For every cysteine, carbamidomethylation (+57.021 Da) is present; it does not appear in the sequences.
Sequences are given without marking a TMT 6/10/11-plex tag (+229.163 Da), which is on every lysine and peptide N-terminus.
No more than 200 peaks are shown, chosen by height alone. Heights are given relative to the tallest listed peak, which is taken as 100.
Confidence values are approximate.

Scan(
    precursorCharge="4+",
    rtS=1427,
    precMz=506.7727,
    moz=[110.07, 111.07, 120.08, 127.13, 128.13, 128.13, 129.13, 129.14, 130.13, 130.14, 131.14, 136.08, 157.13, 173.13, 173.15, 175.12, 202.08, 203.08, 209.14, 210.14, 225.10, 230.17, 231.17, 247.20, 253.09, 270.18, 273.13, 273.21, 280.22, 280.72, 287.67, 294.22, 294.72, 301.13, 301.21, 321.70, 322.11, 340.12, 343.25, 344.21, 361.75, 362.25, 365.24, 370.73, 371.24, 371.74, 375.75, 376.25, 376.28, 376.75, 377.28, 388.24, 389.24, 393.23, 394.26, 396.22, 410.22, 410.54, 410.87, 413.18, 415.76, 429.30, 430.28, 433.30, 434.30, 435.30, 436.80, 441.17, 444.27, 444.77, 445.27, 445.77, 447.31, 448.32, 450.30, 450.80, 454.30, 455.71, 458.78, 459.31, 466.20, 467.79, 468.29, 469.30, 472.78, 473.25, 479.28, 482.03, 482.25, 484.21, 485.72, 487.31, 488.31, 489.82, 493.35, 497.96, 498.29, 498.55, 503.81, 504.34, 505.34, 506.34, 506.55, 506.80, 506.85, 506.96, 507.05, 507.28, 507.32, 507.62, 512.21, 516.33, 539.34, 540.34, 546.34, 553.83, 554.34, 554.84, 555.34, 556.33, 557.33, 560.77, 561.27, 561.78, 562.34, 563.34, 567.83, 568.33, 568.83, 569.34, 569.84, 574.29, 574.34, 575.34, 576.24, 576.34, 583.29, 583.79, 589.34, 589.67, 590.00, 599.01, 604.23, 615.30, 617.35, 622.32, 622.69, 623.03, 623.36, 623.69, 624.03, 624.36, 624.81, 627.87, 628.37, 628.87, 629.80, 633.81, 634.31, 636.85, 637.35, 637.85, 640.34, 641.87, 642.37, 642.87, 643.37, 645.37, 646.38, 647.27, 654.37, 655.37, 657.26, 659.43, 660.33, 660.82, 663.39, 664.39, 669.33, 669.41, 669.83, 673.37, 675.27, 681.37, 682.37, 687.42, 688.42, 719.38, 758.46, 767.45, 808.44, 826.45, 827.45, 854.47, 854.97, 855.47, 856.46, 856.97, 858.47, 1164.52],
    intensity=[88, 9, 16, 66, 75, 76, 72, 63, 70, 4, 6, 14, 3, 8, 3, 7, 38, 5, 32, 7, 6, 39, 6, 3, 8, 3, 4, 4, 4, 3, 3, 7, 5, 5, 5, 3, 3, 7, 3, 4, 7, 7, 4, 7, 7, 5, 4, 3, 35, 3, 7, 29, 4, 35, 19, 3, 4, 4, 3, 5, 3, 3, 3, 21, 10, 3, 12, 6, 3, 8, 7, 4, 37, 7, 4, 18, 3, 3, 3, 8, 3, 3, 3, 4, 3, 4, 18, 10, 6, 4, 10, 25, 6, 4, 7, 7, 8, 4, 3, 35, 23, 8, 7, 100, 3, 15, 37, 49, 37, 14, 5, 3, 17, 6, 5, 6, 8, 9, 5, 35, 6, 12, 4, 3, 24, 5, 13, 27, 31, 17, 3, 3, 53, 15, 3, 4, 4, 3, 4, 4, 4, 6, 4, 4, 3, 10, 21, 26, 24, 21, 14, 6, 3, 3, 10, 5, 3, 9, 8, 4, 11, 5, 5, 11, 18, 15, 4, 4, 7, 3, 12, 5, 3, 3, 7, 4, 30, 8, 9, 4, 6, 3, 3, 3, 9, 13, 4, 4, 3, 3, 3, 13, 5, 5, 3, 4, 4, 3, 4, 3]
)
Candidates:
- ASVSLATSDHYTN[Deamidated]AK (99%)
Modifications: deamidation on N13; Precursor mass error: -0.5 ppm; Bonds covered: 12 of 14; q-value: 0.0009
Peak identities:
ion	m/z
immonium H	110.07
immonium H M+1	111.07
tag reporter	127.13
tag reporter	128.13
tag reporter	128.13
tag reporter	129.13
tag reporter	129.14
tag reporter	130.13
tag reporter	130.14
tag reporter	131.14
immonium Y	136.08
cleaved tag	230.17
cleaved tag M+1	231.17
a1	273.21
b1	301.21
SDH-H2O internal	322.11
SDH internal	340.12
y1	376.28
y1 M+1	377.28
b2	388.24
b2 M+1	389.24
y2-H2O	429.30
y2-NH3	430.28
TSDH internal	441.17
y2	447.31
y2 M+1	448.32
a3	459.31
b3-H2O	469.30
y6-H2O²⁺	473.25
b3	487.31
b3 M+1	488.31
a4	546.34
b4-H2O	556.33
b4-H2O M+1	557.33
y3	562.34
y3 M+1	563.34
y8-H2O²⁺	574.29
b4	574.34
b4 M+1	575.34
b4 M+2	576.34
y8²⁺	583.29
y8²⁺ M+1	583.79
y9-H2O²⁺	624.81
y9²⁺	633.81
y9²⁺ M+1	634.31
y4-H2O	645.37
a5	659.43
y10-H2O²⁺	660.33
y10-H2O²⁺ M+1	660.82
y4	663.39
y4 M+1	664.39
y10²⁺	669.33
b5-H2O	669.41
y10²⁺ M+1	669.83
b5	687.42
b5 M+1	688.42
b6	758.46
y5-H2O	808.44
y5	826.45
y5 M+1	827.45

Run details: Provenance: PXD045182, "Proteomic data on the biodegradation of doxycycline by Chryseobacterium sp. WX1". Sample origin: Chryseobacterium sp. P567. A doxycycline-degrading bacterium, Chryseobacterium sp. WX1, was studied to understand the molecular basis of doxycycline degradation. Cells were grown in triplicate in degradation medium with or without doxycycline (50 mg/L) for 24 h, and proteomes were compared by TMT-labelled quantitative proteomics, with the pooled TMT sample fractionated into 14 runs. Proteins were subjected to digestion with trypsin. The instrument was Orbitrap Exploris 480, and the fragmentation method was HCD.